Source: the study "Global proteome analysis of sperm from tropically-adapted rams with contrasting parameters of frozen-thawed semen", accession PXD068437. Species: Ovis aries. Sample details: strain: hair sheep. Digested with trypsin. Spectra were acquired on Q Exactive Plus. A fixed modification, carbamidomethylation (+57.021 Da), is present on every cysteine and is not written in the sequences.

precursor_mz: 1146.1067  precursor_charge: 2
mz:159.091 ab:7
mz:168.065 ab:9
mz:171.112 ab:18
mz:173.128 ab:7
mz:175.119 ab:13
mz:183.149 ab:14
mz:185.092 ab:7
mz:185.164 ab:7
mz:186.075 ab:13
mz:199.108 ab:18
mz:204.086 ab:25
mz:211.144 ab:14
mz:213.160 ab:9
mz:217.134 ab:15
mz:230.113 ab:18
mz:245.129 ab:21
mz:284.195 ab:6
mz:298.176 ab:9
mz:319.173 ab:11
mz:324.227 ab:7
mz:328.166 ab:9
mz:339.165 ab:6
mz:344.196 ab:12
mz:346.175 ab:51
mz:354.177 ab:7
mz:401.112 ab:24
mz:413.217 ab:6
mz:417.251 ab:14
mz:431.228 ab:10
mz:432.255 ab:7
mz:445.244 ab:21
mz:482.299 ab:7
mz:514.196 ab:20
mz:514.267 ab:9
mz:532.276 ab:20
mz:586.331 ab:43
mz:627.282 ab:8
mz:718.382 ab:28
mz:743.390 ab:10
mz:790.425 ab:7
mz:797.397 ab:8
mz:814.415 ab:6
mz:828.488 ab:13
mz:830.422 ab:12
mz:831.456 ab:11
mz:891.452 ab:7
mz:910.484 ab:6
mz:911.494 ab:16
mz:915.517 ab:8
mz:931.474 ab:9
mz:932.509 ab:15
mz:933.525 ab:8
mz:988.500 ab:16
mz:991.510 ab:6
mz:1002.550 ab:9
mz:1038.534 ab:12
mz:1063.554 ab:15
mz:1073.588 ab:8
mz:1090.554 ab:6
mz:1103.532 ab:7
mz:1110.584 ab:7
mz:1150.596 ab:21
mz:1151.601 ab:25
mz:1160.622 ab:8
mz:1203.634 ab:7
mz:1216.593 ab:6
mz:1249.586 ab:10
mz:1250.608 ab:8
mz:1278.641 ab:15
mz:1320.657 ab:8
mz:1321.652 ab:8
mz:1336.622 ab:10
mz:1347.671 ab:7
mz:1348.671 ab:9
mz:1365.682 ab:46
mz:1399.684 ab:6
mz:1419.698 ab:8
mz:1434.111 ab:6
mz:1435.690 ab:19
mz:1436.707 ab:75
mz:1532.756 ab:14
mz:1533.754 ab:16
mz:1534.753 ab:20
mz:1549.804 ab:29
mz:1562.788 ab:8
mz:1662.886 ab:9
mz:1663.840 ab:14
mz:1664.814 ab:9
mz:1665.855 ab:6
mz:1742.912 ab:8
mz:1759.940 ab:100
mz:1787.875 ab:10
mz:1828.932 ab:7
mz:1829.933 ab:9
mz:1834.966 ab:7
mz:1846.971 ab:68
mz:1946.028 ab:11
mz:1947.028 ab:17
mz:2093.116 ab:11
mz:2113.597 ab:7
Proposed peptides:
1. TPFVSPLLASQSMTIGTQIGSR	near certain
Modified residues: none; Molecular formula: C100H167N27O32S; Calculated monoisotopic mass: 2290.1991 Da; Mass error: -0.1 ppm; Explained intensity: 63%; Backbone bonds with an ion: 17 of 21; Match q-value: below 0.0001; Neutral mass: 2290.199 Da; Residues whose order the peaks leave open: T1-P2, G16-Q18, G20-S21
Ion assignments: [(1759.940, "y17"), (1436.707, "y14"), (1846.971, "y18"), (346.175, "b3"), (1365.682, "y13"), (1549.804, "y15"), (718.382, "y7"), (1151.601, "y11 isotope"), (445.244, "b4"), (1150.596, "y11"), (245.129, "y2-17"), (532.276, "b5"), (1534.753, "y15-17 2nd isotope"), (171.112, "a2"), (199.108, "b2"), (230.113, "internal TQ"), (1947.028, "y19 isotope"), (1533.754, "y15-17 isotope"), (1278.641, "y12"), (1063.554, "y10"), (932.509, "y9"), (183.149, "internal PL-28"), (417.251, "a4"), (1532.756, "y15-17"), (211.144, "internal PL"), (175.119, "y1"), (1038.534, "y20-17^2"), (344.196, "internal PFV"), (831.456, "y8"), (1946.028, "y19"), (319.173, "y3"), (2093.116, "y20"), (431.228, "internal PFVS"), (298.176, "internal SPL"), (328.166, "b3-18"), (1662.886, "y16"), (514.267, "b5-18"), (1829.933, "y18-17"), (1348.671, "y13-17"), (1742.912, "y17-17"), (1419.698, "y14-17"), (1347.671, "y13-18"), (482.299, "internal PLLAS"), (185.092, "internal SP"), (432.255, "y4"), (324.227, "internal PLL"), (1828.932, "y18-18")]